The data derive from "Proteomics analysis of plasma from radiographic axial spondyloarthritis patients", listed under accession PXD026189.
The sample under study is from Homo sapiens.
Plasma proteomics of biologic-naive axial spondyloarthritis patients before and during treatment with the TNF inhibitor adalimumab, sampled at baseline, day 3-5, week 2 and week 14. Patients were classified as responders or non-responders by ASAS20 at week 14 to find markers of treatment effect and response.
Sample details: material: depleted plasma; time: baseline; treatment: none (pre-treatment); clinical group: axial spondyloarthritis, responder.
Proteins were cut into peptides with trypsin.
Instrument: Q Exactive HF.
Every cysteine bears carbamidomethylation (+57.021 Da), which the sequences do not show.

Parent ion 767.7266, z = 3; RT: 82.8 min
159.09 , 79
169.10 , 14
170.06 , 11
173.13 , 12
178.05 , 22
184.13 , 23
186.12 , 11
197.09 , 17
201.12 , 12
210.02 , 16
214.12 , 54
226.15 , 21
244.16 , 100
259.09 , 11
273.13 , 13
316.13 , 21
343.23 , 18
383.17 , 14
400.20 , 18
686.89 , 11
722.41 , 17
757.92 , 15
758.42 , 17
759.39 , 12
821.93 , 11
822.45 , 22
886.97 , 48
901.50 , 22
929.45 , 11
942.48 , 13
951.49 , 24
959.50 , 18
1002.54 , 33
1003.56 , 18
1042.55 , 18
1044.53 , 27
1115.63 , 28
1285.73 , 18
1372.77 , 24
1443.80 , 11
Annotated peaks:
244.16 y2
159.09 immonium W
214.12 b2
886.97 y17²⁺
1002.54 y9
1115.63 y10
1044.53 y19²⁺
1372.77 y13
951.49 y18²⁺
901.50 y8
822.45 y16²⁺
316.13 internal-WE
226.15 y2-H2O
400.20 b3
1285.73 y12
343.23 y3
197.09 b2-NH3
758.42 y15²⁺+i
722.41 y14²⁺
757.92 y15²⁺
383.17 b3-NH3
942.48 y18-H2O²⁺
201.12 internal-SL
173.13 internal-SL-CO
1443.80 y14
259.09 internal-EE
686.89 y13²⁺
186.12 a2
Sequence: VNWEEEAASGLLTSLKDN[Deamidated]VPK
Estimated probability: 0.95
Molecular formula: C101H161N25O36 | Mass error: +1.9 ppm | Bond coverage: 13 of 20 | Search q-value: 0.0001